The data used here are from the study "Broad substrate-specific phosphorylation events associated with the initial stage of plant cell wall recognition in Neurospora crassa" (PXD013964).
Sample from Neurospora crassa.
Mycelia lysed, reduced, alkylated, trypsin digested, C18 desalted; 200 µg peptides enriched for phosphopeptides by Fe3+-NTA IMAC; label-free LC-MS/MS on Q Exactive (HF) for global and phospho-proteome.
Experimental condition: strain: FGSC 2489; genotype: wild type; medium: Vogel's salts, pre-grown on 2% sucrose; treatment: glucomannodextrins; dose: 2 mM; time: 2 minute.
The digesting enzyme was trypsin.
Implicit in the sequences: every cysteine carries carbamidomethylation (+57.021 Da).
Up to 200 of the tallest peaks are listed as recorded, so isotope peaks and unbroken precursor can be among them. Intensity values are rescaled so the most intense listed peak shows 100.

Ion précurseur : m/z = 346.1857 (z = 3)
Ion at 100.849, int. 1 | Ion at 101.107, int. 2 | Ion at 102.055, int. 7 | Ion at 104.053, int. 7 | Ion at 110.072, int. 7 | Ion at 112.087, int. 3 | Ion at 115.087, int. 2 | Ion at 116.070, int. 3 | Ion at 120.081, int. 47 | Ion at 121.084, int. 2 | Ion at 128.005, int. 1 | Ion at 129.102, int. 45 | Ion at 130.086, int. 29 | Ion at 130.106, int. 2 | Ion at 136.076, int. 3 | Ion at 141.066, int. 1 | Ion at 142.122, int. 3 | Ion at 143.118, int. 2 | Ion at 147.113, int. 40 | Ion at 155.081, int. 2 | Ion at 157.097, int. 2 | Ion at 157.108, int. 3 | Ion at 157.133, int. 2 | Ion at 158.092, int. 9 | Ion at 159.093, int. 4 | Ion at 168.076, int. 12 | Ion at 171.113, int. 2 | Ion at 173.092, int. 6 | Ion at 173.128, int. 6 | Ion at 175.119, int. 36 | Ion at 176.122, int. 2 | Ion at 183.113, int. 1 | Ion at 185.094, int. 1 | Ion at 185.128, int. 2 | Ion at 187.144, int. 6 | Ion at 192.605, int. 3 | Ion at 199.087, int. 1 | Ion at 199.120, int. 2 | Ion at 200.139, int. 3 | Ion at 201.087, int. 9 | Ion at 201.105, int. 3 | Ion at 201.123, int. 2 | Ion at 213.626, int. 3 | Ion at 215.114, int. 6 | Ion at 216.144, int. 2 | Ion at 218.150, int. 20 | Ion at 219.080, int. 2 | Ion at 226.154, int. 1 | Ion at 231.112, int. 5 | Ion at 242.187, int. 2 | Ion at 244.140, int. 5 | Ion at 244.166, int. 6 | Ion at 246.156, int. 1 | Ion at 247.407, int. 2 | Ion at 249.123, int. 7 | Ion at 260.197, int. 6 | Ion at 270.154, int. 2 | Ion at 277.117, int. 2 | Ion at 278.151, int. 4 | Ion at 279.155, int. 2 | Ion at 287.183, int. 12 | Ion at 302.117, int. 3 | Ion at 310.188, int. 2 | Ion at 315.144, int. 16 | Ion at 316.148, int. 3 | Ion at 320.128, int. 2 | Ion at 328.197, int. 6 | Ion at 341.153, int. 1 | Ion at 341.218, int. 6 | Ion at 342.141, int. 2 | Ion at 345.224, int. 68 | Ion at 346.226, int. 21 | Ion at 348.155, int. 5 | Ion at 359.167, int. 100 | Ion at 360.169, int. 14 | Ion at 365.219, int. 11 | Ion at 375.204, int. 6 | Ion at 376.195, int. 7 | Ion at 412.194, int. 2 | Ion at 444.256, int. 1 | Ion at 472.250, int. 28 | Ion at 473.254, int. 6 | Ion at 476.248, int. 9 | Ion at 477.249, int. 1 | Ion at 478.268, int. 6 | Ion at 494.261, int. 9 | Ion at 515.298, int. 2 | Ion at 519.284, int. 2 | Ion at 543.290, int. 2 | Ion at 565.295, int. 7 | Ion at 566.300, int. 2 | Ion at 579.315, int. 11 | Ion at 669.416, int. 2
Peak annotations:
147.11: y1
218.15: y2
365.22: y3
183.11: y3++
494.26: y4
565.30: y5
244.14: b2
359.17: b3
472.25: b4
543.29: b5
129.10: y1-H2O
130.09: y1-NH3
200.14: y2-H2O
201.12: y2-NH3
476.25: y4-H2O
341.15: b3-H2O
342.14: b3-NH3
216.14: a2
444.26: a4
157.13: internal IA-CO
173.09: internal AE-CO
185.13: internal IA
201.09: internal AE
249.12: internal EF-CO
277.12: internal EF
316.15: internal SDI
348.16: internal AEF
101.11: K immonium
102.06: E immonium
112.09: R-NH3 immonium
120.08: F immonium
121.08: F immonium 13C
130.11: y1-H2O 13C
360.17: b3 13C
473.25: b4 13C
477.25: y4-H2O 13C
566.30: y5 13C
Proposed peptide: RSDIAEFAK (99%)
Modifications: none | Calculated monoisotopic mass: 1035.5349 Da | Precursor error: +0.3 ppm | Intensity explained: 56% | Cleavages seen: 7 of 8 | Protein match: Aconitate hydratase, mitochondrial (tca-3, Q7S4W0)